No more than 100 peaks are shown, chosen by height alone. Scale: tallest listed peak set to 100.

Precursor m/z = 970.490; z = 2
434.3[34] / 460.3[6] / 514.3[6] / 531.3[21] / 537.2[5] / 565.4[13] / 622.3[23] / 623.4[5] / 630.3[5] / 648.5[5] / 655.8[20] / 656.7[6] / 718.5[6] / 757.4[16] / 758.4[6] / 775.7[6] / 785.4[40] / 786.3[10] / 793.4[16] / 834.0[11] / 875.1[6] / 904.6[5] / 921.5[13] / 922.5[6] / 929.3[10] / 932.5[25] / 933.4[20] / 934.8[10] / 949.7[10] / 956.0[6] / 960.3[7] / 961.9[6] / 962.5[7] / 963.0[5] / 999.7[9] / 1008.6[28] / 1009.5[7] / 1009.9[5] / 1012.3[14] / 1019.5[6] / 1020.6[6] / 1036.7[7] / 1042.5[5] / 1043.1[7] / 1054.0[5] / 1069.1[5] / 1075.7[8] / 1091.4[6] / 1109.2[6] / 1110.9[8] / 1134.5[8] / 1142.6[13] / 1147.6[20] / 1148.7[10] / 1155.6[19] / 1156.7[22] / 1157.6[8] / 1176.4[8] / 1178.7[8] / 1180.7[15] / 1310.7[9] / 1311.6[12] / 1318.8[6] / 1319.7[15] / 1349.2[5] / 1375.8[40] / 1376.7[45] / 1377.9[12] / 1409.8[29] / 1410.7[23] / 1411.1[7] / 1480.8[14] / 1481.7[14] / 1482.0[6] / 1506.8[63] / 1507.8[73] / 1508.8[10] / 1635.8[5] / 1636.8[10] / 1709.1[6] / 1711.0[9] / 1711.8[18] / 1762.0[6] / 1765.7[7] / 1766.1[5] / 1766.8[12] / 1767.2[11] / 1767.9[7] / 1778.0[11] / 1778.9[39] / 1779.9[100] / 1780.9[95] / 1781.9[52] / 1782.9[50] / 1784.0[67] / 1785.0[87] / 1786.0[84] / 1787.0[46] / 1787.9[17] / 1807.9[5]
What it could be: {"(tmtpro)-EMGYFSQYVAWVR": 0.99}
PTMs: a TMTpro tag on the N-terminus
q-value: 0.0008
Observed mass: 1938.965 Da
Order not fixed by the main ion series: W11-R13
Fragment annotation:
* 434.3 = b1
* 460.3 = y3
* 514.3 = y4-NH3
* 531.3 = y4
* 537.2 = a2
* 565.4 = b2
* 622.3 = b3
* 623.4 = b3 isotope
* 630.3 = y5
* 757.4 = a4
* 785.4 = b4
* 786.3 = b4 isotope
* 793.4 = y6
* 921.5 = y7
* 922.5 = y7 isotope
* 932.5 = b5
* 1008.6 = y8
* 1009.5 = y8 isotope
* 1019.5 = b6
* 1147.6 = b7
* 1148.7 = b7 isotope
* 1155.6 = y9
* 1310.7 = b8
* 1318.8 = y10
* 1375.8 = y11
* 1409.8 = b9
* 1410.7 = b9 isotope
* 1480.8 = b10
* 1481.7 = b10 isotope
* 1506.8 = y12
* 1507.8 = y12 isotope

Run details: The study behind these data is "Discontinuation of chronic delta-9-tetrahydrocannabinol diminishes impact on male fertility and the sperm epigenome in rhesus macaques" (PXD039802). This one is from Macaca mulatta. The sample: run type: fraction series; material: seminal fluid; mixed conditions: pre-THC, moderate THC, heavy THC and post-discontinuation samples plus pooled reference. The peptides come from proteins digested with trypsin. Acquired on Orbitrap Fusion. Fragments were measured at unit resolution, so match them within 0.5 m/z.